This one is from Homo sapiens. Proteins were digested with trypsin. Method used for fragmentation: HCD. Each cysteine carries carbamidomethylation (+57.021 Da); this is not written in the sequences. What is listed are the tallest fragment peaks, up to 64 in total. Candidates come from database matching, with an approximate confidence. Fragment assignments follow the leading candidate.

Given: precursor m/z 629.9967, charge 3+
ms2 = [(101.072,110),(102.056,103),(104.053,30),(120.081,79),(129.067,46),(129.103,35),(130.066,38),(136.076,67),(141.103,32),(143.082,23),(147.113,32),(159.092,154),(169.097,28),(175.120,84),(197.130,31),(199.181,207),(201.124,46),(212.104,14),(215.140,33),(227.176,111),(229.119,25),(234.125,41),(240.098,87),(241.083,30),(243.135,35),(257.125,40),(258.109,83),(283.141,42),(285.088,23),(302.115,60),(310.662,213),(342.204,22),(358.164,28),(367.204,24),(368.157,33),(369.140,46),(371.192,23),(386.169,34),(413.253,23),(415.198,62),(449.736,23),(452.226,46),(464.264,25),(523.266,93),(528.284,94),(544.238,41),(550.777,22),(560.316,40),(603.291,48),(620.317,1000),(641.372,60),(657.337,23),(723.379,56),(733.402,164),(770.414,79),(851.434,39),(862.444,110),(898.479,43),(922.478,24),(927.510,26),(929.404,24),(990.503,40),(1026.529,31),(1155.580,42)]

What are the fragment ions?
* 101.072 = imm(Q)
* 102.056 = imm(E)
* 136.076 = imm(Y)
* 141.103 = PA-CO internal
* 159.092 = imm(W)
* 169.097 = PA internal
* 175.120 = y1
* 199.181 = a2
* 201.124 = DL-CO internal
* 215.140 = LE-CO internal
* 227.176 = b2
* 229.119 = DL internal
* 240.098 = EQ-H2O internal
* 243.135 = LE internal
* 257.125 = QQ internal
* 258.109 = EQ internal
* 283.141 = PAN internal
* 302.115 = WD internal
* 310.662 = y5 2+
* 358.164 = DLE internal
* 367.204 = y6 2+
* 368.157 = EQQ-H2O internal
* 371.192 = LEQ internal
* 386.169 = EQQ internal
* 413.253 = b3
* 415.198 = LWD internal
* 452.226 = y3
* 523.266 = y4
* 528.284 = b4
* 544.238 = WDLE internal
* 550.777 = y9-H2O 2+
* 603.291 = y5-NH3
* 620.317 = y5
* 641.372 = b5
* 733.402 = y6
* 770.414 = b6
* 862.444 = y7
* 898.479 = b7
* 990.503 = y8
* 1026.529 = b8
* 1155.580 = b9

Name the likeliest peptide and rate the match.
LLWDLEQQELPANYR
Estimated probability: 99%

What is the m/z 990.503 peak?
m/z 990.503 = y8; the last 8 residues (QELPANYR), charge 1+.

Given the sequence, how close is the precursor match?
By calculation the m/z is 629.9915, which means an error of +8.3 ppm.

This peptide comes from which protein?
Ras-interacting protein 1 (RASIP1, Q5U651), residues 940 to 954.